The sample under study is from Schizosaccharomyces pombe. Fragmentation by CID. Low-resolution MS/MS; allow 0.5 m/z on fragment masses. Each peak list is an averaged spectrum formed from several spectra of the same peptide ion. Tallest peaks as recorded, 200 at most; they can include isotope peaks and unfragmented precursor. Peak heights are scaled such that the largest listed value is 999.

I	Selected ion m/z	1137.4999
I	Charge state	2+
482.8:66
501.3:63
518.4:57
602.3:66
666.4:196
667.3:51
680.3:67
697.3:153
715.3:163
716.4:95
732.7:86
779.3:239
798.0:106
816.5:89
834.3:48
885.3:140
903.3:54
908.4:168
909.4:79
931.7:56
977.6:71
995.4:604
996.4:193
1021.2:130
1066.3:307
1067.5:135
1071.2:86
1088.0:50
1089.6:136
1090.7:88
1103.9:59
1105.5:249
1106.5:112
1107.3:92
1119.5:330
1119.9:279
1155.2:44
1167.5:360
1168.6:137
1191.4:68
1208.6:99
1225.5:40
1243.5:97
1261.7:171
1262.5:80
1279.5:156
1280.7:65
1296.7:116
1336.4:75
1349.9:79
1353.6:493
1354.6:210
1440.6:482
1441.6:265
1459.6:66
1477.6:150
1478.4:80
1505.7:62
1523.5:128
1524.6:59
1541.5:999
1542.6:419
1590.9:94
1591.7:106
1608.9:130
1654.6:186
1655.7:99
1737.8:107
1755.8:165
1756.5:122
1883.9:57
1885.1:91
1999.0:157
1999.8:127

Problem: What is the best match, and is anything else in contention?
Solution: SQSSETITSGETASELM[Oxidation]QDEK [secure]

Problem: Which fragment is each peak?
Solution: 602.3 is b6-18, 666.4 is y5, 667.3 is y5 isotope, 715.3 is b7-18, 716.4 is b7-18 isotope, 779.3 is y6, 816.5 is b8-18, 834.3 is b8, 903.3 is b9-18, 908.4 is y7, 909.4 is y7 isotope, 995.4 is y8, 996.4 is y8 isotope, 1066.3 is y9, 1067.5 is y9 isotope, 1167.5 is y10, 1168.6 is y10 isotope, 1191.4 is b12-17, 1208.6 is b12, 1279.5 is b13, 1280.7 is b13 isotope, 1296.7 is y11, 1336.4 is y12-17, 1353.6 is y12, 1354.6 is y12 isotope, 1440.6 is y13, 1441.6 is y13 isotope, 1477.6 is b15-18, 1478.4 is b15-18 isotope, 1541.5 is y14, 1542.6 is y14 isotope, 1591.7 is b16-17, 1654.6 is y15, 1655.7 is y15 isotope, 1737.8 is y16-18 or b17-18, 1755.8 is y16, 1883.9 is b18

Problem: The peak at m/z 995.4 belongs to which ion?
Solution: m/z 995.4 represents y8, namely the last 8 residues (SELMQDEK), charge 1+.

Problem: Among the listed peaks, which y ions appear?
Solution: y5, y6, y7, y8, y9, y10, y11, y12, y13, y14, y15 and y16.

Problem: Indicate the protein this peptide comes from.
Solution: Ribosomal RNA small subunit methyltransferase mra1 (mra1, Q10107), residues 28 to 48.

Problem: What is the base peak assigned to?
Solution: m/z 1541.5, ion y14, the last 14 residues (TSGETASELMQDEK), charge 1+.